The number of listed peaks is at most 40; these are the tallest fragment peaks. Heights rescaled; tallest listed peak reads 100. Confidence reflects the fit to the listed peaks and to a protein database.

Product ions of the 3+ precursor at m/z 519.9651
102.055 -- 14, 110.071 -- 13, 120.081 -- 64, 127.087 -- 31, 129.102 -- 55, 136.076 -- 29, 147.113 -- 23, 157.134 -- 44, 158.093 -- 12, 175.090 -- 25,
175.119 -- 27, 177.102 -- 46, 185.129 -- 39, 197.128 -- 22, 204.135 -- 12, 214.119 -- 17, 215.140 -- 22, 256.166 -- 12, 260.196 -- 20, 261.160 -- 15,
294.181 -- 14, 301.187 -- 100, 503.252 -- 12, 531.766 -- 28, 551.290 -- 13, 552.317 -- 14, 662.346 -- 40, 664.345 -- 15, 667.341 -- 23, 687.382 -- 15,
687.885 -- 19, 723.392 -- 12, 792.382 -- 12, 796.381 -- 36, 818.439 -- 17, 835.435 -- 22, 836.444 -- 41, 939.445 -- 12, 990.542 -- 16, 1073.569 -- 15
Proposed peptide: IAAALQNNGYKIPGK
Est. probability: 0.90
Mods: none
Monoisotopic mass: 1556.8675 Da
Mass error: +3.8 ppm
Explained intensity: 39%
Bonds covered: 6 of 14
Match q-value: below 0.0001
Order taken from the database: I1-A2, A4-Q6, N7-I12
Peak labels: 301.187: y(3) | 129.102: y(1)-H2O | 157.134: a(2) | 185.129: b(2) | 136.076: imm Y | 147.113: y(1) | 687.885: y(13) 2+ iso1 | 214.119: internal AAA | 990.542: y(9) | 687.382: y(13) 2+ | 551.290: y(10)-NH3 2+ | 256.166: b(3) | 204.135: y(2)

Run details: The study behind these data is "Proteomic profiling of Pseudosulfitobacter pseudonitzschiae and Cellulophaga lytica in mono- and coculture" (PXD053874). Organisms in this study: Cellulophaga lytica and Pseudosulfitobacter pseudonitzschiae. Sample conditions: material: cells from agar colonies; medium: RMAR agar (1.2% agar). Enzymatic digestion was performed using trypsin. The spectra come from Orbitrap Exploris 480, and fragmentation was by HCD.